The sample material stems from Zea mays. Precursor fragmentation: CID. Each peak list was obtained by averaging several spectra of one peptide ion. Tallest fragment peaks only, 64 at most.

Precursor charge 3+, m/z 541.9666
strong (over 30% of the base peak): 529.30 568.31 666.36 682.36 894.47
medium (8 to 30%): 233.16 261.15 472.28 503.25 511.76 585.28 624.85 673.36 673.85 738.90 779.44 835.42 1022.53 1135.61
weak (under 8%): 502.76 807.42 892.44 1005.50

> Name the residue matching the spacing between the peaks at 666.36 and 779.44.
Taking the difference yields 113.08, in agreement with leucine or isoleucine (L/I), residue mass 113.08.

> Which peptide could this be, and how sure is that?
{"FLN(deam)ILQDLHGPSLR": "99%"}

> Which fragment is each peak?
[(472.28, "y_4"), (529.30, "y_5"), (666.36, "y_6"), (779.44, "y_7"), (894.47, "y_8"), (1022.53, "y_9"), (511.76, "y_9^2"), (1135.61, "y_10"), (568.31, "y_10^2"), (624.85, "y_11^2"), (682.36, "y_12^2"), (738.90, "y_13^2"), (261.15, "b_2"), (1005.50, "y_9-NH3"), (502.76, "y_9-H2O^2"), (503.25, "y_9-NH3^2"), (673.36, "y_12-H2O^2"), (673.85, "y_12-NH3^2"), (233.16, "a_2")]

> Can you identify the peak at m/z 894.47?
It is y_8 at m/z 894.47: the last 8 residues (DLHGPSLR), charge 1+.

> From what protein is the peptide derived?
Phosphoenolpyruvate carboxylase 1 (PEP1, P04711), residues 45 to 58.